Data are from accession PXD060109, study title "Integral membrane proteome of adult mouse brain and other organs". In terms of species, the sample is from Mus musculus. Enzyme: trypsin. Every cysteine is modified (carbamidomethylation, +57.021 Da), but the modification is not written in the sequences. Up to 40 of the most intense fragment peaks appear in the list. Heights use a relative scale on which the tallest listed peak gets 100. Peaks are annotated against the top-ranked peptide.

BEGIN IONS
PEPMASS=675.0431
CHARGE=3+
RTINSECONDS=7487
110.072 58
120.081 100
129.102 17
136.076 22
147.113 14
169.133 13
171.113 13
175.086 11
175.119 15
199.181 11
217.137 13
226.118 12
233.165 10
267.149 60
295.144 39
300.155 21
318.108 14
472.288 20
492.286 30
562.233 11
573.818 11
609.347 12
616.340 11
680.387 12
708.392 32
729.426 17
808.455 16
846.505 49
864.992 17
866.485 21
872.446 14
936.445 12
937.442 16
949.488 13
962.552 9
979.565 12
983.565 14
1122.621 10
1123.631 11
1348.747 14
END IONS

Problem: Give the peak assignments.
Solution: 147.113 y1 +K, 616.340 y5, 729.426 y6 +L, 866.485 y7 +H, 979.565 y8 +L, 708.392 y12^2, 808.455 y14^2 +TV, 864.992 y15^2 +L, 295.144 b2 +FF, 129.102 y1-H2O, 267.149 a2, 300.155 int DAI, 110.072 Imm-H, 120.081 Imm-F

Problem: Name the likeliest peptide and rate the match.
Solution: {"FFLTVHDAILHLQNQVK": "99%"}
Another precursor seems to contribute: IM[Oxidation]DWLPQTDLLAHPSIR/3 at m/z 674.69, with 175.119 y1, 472.288 y4, 562.233 b4, 609.347 y5, 680.387 y6, 1122.621 y10